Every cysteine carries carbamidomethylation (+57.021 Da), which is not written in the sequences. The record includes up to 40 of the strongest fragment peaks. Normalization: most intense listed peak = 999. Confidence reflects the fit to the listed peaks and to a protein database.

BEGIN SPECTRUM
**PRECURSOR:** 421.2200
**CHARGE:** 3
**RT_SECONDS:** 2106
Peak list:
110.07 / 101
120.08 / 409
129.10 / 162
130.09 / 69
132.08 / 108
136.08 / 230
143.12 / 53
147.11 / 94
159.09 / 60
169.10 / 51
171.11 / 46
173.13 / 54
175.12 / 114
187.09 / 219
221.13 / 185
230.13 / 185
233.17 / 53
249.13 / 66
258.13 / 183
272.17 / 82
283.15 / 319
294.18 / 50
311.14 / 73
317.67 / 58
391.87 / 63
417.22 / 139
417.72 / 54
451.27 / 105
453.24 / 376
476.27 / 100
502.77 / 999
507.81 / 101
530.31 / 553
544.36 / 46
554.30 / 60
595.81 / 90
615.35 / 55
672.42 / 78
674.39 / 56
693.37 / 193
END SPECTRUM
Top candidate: AWVANYERPR, 0.99
Modified residues: none
Molecular formula: C57H84N18O15
Calculated mass: 1260.6364 Da
Precursor mass error: +1.4 ppm
Matched intensity: 39%
Bonds covered: 6 of 9
From protein: Cryptochrome-2 (CRY2, Q49AN0)
Location: 248-257
Organism: Homo sapiens
Residues whose order the peaks leave open: N5-R8
Identified fragments: y1 (175.12), y2 (272.17), y6 2+ (417.72), y7 2+ (453.24), y8 2+ (502.77), y9 2+ (595.81), b2 (258.13), a2 (230.13), immonium Y (136.08), immonium W (159.09)

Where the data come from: Biological source: Homo sapiens. The protein sample was treated with trypsin for digestion. The fragmentation method was HCD.